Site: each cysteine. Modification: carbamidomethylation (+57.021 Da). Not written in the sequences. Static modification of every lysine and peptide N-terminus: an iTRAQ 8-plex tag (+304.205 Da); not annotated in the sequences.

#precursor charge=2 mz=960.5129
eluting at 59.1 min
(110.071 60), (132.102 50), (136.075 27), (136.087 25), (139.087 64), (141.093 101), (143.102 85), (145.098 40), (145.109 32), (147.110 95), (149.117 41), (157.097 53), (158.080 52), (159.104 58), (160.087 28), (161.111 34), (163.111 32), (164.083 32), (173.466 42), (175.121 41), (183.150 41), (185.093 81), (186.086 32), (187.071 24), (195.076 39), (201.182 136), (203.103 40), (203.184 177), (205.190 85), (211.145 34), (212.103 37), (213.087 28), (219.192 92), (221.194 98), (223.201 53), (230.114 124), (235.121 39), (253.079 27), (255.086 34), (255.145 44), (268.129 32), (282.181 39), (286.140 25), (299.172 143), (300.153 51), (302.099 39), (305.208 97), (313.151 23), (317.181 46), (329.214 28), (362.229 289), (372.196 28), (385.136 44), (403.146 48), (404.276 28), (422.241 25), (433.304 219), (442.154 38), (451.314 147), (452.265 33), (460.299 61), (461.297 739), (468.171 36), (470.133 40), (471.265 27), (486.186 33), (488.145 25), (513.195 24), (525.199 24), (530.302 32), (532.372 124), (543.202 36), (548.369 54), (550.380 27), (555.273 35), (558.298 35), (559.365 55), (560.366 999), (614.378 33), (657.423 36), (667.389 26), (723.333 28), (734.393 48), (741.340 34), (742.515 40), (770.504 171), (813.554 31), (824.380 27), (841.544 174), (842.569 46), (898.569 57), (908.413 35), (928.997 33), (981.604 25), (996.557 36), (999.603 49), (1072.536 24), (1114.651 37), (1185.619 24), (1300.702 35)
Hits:
  GVVPLAGTDGETTTQGL (confidence 99%)
Mods: only the fixed ones; Formula: C75[13C]7H138N21[15N]O30; Matched intensity: 54%; Neutral mass: 1919.011 Da; Specificity: one end was not made by the enzyme; Residues the ladder does not order: G10-E11, Q15-G16
Annotation: y1 132.102, int PL-CO 183.150, int TT-H2O 185.093, int QG 186.086, int GE 187.071, int TT 203.103, int PL 211.145, int TQ-H2O 212.103, int TQ 230.114, int PLA 282.181, y3-H2O 299.172, y3-NH3 300.153, int DGE 302.099, y3 317.181, b1 362.229, int TDGE 403.146, a2 433.304, b2 461.297, a3 532.372, int PLAGTD 555.273, b3 560.366, b4 657.423, a5 742.515, b5 770.504, b6 841.544, b7 898.569, b8-H2O 981.604, b8 999.603, b9 1114.651, b11 1300.702

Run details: The specimen is from Sus scrofa domesticus. Experimental condition: run type: fraction series; strain: Duroc x Landrace x Large White crossbred; material: longissimus dorsi skeletal muscle; multiplexed diets: control (1.31% lysine), lysine deficiency (0.83% lysine), lysine rescue, pooled reference; fraction: 10. Protease used: trypsin. Spectra were recorded on Orbitrap Fusion using HCD fragmentation.